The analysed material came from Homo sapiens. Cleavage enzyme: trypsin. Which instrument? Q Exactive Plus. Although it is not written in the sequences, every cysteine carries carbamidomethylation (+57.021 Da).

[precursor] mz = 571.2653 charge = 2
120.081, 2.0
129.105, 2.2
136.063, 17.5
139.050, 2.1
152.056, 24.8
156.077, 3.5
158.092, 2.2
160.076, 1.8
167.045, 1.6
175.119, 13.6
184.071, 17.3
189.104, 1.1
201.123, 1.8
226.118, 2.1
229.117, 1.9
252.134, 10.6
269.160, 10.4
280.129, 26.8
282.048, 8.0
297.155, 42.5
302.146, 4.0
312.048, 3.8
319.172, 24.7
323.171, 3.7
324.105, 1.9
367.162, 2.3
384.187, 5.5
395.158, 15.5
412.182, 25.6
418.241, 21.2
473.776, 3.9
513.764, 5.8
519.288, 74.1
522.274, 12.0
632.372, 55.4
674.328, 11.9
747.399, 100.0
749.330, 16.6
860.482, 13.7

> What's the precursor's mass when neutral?
Multiplying (m/z − 1.00728) by 2 gives a neutral mass of 1140.516 Da.

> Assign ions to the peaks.
158.09	y1-NH3
175.12	y1
184.07	b2-H3PO4
201.12	internal TV
229.12	internal LD
282.05	b2
297.16	b3-H3PO4
302.15	y3-NH3
319.17	y3
412.18	b4-H3PO4
418.24	y4
519.29	y5
522.27	precursor-H3PO4++
632.37	y6
747.40	y7
860.48	y8

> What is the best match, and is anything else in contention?
S[+79.9663]NLDITVGSR
Reliability: 99%

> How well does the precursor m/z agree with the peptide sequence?
Taking 571.2661 as the calculated m/z, the error equals -1.4 ppm.

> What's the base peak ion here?
The identity of the m/z 747.399 peak is y7: the last 7 residues (DITVGSR), charge 1+.

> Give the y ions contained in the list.
y1, y3, y4, y5, y6, y7 and y8.

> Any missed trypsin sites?
No.